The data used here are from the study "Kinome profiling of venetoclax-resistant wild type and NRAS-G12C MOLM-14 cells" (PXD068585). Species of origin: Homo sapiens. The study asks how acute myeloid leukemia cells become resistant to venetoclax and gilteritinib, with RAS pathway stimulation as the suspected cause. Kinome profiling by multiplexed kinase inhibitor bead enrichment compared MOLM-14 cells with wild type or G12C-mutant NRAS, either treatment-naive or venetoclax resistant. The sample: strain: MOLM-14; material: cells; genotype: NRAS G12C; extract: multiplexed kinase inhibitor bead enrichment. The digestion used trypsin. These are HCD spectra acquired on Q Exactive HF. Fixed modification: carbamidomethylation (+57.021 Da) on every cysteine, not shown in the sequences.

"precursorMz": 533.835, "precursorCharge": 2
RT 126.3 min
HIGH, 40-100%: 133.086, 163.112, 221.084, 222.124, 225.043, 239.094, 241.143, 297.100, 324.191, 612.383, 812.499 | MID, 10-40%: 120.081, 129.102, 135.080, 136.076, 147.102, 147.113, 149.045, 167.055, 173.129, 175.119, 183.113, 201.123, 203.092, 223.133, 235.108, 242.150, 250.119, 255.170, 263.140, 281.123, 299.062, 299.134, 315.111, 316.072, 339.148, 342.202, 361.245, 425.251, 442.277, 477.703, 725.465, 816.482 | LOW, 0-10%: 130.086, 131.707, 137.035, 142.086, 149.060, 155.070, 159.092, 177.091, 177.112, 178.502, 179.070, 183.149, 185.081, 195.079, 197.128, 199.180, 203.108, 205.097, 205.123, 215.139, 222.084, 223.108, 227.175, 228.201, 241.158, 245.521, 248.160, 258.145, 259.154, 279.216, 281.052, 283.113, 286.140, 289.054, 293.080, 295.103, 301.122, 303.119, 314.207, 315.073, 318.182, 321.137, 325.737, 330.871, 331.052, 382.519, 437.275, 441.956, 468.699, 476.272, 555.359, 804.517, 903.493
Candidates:
* (ac)-VLSIGLPVAR (85%)
Share of listed intensity explained: 22%; Species: Homo sapiens; Neutral mass: 1065.655 Da; Order taken from the database: P7-A9
Fragment matches:
| m/z | ion |
|---|---|
| 612.383 | y6 |
| 812.499 | y8 |
| 324.191 | b3-18 |
| 255.170 | b2 |
| 725.465 | y7 |
| 175.119 | y1 |
| 442.277 | y4 |
| 342.202 | b3 |
| 425.251 | y4-17 |
| 142.086 | b1 |
| 555.359 | y5 |
| 314.207 | a3 |
| 437.275 | b4-18 |
| 227.175 | a2 |
| 258.145 | int. SIG |